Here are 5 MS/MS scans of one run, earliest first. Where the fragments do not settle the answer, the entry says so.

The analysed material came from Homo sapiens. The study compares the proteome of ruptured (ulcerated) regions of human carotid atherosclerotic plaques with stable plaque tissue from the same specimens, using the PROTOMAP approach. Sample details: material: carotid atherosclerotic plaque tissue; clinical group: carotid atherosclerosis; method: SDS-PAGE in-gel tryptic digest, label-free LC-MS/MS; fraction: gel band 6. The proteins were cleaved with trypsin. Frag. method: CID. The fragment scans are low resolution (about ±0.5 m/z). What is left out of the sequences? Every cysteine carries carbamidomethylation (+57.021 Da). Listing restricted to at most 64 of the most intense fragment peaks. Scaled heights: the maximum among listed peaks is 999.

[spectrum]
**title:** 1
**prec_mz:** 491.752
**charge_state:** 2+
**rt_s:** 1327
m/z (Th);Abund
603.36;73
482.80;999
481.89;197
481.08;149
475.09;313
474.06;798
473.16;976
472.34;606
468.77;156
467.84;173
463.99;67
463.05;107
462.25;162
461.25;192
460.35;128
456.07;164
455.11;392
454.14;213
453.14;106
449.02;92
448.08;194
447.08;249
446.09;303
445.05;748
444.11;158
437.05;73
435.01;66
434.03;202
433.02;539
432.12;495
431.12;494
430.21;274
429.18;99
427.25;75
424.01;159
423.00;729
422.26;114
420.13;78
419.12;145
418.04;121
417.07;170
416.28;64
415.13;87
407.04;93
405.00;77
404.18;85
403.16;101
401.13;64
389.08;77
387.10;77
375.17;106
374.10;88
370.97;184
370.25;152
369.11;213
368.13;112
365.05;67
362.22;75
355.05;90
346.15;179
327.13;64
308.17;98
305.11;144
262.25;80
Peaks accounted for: -
Suggested sequence: not identified

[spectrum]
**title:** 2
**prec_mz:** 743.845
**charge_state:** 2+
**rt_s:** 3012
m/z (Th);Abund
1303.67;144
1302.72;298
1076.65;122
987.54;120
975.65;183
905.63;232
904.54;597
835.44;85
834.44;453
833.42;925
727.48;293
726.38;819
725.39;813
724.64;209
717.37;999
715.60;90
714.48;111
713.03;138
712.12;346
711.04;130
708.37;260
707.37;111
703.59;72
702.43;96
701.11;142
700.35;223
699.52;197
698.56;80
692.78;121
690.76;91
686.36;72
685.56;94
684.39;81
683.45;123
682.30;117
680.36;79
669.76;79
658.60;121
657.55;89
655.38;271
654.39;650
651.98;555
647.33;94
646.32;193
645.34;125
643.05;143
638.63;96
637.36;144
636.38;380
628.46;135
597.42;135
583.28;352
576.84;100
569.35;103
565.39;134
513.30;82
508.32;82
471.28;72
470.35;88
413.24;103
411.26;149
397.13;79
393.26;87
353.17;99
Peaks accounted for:
ion	m/z
y4	508.32
y5 +E	637.36
y7 +PV	833.42
y8 +A	904.54
y9 +A	975.65
y12 +PET	1302.72
y12²⁺	651.98
b4	411.26
b6 +TA	583.28
b7 +A	654.39
b6-H2O	565.39
b7-H2O	636.38
y3 or b4-H2O	393.26
y10 or b11-H2O	1076.65
b7 iso1	655.38
y7 iso1	834.44
y8 iso1	905.63
y12 iso1	1303.67
Suggested sequence: SPPETAAPVEDM(ox)AR (near certain)
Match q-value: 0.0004

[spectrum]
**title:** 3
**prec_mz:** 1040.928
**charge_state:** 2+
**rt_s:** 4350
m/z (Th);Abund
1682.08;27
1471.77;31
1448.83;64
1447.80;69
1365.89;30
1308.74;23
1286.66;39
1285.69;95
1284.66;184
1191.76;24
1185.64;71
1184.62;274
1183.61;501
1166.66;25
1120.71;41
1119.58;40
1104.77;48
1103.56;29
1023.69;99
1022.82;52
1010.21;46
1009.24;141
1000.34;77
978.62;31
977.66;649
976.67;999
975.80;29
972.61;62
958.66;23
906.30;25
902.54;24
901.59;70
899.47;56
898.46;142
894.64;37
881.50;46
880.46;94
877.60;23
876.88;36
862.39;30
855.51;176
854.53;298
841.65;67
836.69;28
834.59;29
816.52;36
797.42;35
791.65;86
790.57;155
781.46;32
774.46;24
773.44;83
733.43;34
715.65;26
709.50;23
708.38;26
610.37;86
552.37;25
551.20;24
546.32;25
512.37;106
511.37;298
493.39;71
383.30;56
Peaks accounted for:
ion	m/z
y4	610.37
y5 +Y	773.44
y6 +Q	901.59
y7 +A	972.61
y9 +PN	1183.61
y10 +T	1284.66
y11 +Y	1447.80
y13²⁺ +SM(ox)	841.65
b8	797.42
b9 +T	898.46
b13	1308.74
b14 +Y	1471.77
y9-NH3	1166.66
b5-NH3	383.30
b9-H2O	880.46
y5 iso1	774.46
b9-H2O iso1	881.50
b9 iso1	899.47
y6 iso1	902.54
y9 iso1	1184.62
y10 iso1	1285.69
y11 iso1	1448.83
Suggested sequence: GGDVASM(ox)YTPNAQYCQM(ox)R (near certain)
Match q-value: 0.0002

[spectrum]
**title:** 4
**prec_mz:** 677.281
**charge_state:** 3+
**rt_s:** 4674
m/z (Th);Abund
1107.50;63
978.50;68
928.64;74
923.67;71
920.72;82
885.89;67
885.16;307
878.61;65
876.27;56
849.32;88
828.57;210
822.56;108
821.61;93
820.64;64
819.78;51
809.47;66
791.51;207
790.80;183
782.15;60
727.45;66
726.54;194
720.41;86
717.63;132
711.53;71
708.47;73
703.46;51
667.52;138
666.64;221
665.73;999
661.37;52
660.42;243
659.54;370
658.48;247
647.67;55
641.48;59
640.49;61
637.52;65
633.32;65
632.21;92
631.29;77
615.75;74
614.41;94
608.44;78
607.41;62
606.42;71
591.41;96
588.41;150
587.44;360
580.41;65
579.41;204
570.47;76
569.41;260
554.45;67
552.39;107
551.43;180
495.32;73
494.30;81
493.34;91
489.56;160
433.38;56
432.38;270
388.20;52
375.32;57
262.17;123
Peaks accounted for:
ion	m/z
y2 +SR	262.17
y3 +L	375.32
y4 +G	432.38
y5 +F	579.41
y7 +ET	809.47
y8 +N	923.67
b7	849.32
b8 +E	978.50
b8²⁺	489.56
b9 +E	1107.50
b9²⁺	554.45
b12²⁺ +NET	726.54
b14²⁺ +FG	828.57
b15²⁺ +L	885.16
b16²⁺ +S	928.64
b3-NH3	388.20
b12-H2O²⁺	717.63
b13-H2O²⁺	790.80
y10²⁺ or b5	591.41
b6 or y12²⁺	720.41
y4 iso1	433.38
y5 iso1	580.41
Suggested sequence: QEM(ox)GEEEEENETFGLSR (near certain)
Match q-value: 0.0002

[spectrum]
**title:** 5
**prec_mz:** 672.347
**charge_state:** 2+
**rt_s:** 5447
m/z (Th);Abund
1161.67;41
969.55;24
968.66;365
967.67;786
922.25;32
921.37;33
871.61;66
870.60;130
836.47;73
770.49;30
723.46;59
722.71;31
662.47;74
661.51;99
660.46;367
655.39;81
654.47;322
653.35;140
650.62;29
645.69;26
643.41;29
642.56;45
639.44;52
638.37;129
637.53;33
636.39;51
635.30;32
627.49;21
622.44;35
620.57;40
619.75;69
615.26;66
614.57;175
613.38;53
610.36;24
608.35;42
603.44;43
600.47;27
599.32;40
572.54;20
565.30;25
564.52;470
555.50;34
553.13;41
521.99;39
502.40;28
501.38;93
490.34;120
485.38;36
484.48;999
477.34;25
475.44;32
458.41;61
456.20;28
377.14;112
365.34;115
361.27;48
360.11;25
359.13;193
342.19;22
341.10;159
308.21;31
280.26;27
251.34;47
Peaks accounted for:
ion	m/z
y3 +TLK	361.27
y4 +E	490.34
y5 +L	603.44
y6 +G	660.46
y8 +PL	870.60
y9 +P	967.67
y9²⁺	484.48
y10²⁺ +C	564.52
b3 +ESC	377.14
b3-H2O	359.13
b4-H2O	456.20
b7-H2O	723.46
b8-H2O	836.47
y6 iso1	661.51
y8 iso1	871.61
y9 iso1	968.66
Suggested sequence: ESCPPLGLETLK (near certain)
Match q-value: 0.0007